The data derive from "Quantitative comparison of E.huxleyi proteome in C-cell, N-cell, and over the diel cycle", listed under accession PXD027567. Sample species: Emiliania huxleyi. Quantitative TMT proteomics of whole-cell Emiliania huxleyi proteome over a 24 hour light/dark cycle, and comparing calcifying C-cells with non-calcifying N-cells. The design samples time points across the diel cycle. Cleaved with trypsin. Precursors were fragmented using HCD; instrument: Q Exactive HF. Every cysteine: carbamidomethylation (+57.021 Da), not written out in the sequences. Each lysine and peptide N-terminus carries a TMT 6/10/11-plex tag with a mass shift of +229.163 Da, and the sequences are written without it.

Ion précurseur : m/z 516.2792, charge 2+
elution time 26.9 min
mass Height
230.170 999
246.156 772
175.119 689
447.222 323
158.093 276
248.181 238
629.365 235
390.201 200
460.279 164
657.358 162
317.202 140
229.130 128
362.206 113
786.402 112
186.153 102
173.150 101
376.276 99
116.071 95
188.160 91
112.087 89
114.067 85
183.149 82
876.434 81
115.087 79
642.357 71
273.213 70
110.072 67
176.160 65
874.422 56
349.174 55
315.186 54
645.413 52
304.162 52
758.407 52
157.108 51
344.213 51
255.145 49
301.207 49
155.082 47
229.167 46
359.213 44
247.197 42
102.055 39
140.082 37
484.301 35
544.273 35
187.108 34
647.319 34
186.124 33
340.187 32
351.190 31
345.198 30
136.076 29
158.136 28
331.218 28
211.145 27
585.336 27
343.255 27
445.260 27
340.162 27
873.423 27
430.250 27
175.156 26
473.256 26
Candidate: CGPIEAR, confident
Molecular formula: C40[13C]4H75N12[15N]O13S | Monoisotopic mass: 1030.5433 Da | Share of listed intensity explained: 64% | Backbone bonds with an ion: 6 of 6
Fragment ions: 102.055 [imm. E], 112.087 [imm. R-17], 155.082 [int(GP)], 157.108 [y1-18], 158.093 [y1-17], 175.119 [y1], 183.149 [int(PI-28)], 211.145 [int(PI)], 229.130 [y2-17], 230.170 [cleaved tag], 246.156 [y2], 340.187 [int(PIE)], 362.206 [a1], 390.201 [b1], 447.222 [b2], 544.273 [b3], 585.336 [y5], 629.365 [a4], 642.357 [y6], 657.358 [b4], 758.407 [a5], 786.402 [b5]